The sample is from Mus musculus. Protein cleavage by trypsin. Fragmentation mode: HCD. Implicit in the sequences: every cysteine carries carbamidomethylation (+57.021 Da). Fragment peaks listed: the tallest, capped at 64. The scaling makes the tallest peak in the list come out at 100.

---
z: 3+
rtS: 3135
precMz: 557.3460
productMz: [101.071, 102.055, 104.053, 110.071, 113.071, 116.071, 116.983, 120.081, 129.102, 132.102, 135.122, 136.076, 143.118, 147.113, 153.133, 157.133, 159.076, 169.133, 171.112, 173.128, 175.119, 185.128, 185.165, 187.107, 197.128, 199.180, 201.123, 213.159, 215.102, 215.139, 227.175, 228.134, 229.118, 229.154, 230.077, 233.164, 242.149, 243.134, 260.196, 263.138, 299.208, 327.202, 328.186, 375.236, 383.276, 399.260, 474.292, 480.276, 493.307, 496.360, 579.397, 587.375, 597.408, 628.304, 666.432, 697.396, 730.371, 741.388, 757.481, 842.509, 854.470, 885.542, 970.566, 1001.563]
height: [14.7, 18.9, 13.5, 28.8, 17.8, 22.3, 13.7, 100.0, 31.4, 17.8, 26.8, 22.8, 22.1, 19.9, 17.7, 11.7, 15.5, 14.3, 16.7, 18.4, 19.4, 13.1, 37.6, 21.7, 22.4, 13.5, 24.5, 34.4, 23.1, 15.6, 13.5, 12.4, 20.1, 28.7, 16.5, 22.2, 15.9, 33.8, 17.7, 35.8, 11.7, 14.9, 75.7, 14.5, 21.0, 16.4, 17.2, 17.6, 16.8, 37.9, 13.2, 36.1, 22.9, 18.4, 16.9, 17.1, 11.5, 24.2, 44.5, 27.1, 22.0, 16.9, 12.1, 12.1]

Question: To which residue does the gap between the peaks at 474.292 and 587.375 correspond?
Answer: With a residue mass of 113.084, leucine or isoleucine (L/I) matches the gap of 113.083.

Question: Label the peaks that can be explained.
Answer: {"147.113": "y1", "260.196": "y2", "474.292": "y4", "587.375": "y5", "757.481": "y7", "885.542": "y9", "383.276": "b3", "496.360": "b4", "597.408": "b5", "299.208": "b5²⁺", "842.509": "b8", "970.566": "b10", "129.102": "y1-H2O", "579.397": "b5-H2O", "666.432": "b6-H2O", "242.149": "int(AGI)", "328.186": "int(IDV)"}

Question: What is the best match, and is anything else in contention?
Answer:
1. RLLLTSTGAGIIDVIK (0.99)

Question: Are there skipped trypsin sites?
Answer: Number missed: 1, directly after R1.

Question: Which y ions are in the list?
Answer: y1, y2, y4, y5, y7 and y9.

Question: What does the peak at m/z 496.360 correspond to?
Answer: For m/z 496.360, the assignment is b4: the first 4 residues (RLLL), charge 1+.